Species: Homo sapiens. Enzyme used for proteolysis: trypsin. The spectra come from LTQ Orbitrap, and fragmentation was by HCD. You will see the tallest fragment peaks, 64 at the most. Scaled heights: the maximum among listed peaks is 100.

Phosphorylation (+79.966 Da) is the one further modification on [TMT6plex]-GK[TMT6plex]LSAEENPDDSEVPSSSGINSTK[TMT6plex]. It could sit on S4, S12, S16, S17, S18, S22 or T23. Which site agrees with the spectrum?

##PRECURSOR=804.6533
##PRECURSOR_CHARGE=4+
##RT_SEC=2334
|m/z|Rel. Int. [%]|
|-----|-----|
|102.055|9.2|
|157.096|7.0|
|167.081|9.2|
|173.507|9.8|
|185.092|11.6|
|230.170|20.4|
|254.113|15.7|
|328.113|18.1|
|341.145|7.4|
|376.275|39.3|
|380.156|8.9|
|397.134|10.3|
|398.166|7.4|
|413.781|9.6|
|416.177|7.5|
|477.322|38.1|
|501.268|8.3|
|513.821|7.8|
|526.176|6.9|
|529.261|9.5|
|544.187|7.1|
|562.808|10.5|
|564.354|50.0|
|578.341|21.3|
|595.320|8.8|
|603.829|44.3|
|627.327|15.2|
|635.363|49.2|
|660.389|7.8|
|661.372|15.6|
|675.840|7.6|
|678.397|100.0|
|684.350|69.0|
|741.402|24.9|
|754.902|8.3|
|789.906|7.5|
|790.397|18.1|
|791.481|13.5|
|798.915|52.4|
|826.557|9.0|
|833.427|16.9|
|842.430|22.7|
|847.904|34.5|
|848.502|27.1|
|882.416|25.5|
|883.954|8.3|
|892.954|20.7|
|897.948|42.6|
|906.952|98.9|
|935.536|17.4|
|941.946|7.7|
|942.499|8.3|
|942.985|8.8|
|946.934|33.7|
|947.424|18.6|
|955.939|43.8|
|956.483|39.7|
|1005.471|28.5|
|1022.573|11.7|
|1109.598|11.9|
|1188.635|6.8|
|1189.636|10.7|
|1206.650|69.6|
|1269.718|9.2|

b8²⁺ at 684.350, b10²⁺ at 790.397 and b11²⁺ at 847.904 can be matched with the modification on S4, but not with it on S12. For y10²⁺ at 603.829, b11²⁺ at 847.904 and y10 at 1206.650, S4 gives a match and placement on S16 gives none. The evidence from y10²⁺ at 603.829, b11²⁺ at 847.904 and y10 at 1206.650 fits S4 and not S17. The site of modification is S4; the peptide is [TMT6plex]-GK[TMT6plex]LS[Phospho]AEENPDDSEVPSSSGINSTK[TMT6plex].

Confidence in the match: probable
Identified fragments:
ion	m/z
imm. E	102.055
internal PS-CO	157.096
internal PS-H2O	167.081
internal PS	185.092
tag ion	230.170
internal PDD	328.113
internal ENP	341.145
y1	376.275
b4-H3PO4²⁺	413.781
internal PSSSG	416.177
y2	477.322
b6-H3PO4²⁺	513.821
internal PSSSGI	529.261
internal PDDSE	544.187
b6²⁺	562.808
y3	564.354
b7-H3PO4²⁺	578.341
y10-NH3²⁺	595.320
y10²⁺	603.829
b7²⁺	627.327
b8-H3PO4²⁺	635.363
y4-H2O	660.389
y4-NH3	661.372
b8-NH3²⁺	675.840
y4	678.397
b8²⁺	684.350
b10-H3PO4²⁺	741.402
b10²⁺	790.397
y5	791.481
b11-H3PO4²⁺	798.915
b4-H3PO4	826.557
b12-H3PO4²⁺	842.430
b11²⁺	847.904
y6	848.502
b12-H2O²⁺	882.416
b13-H3PO4²⁺	906.952
y7	935.536
b13-H2O²⁺	946.934
b13-NH3²⁺	947.424
b13²⁺	955.939
b14-H3PO4²⁺	956.483
b14²⁺	1005.471
y8	1022.573
y9	1109.598
y10-H2O	1188.635
y10	1206.650
b8-H3PO4	1269.718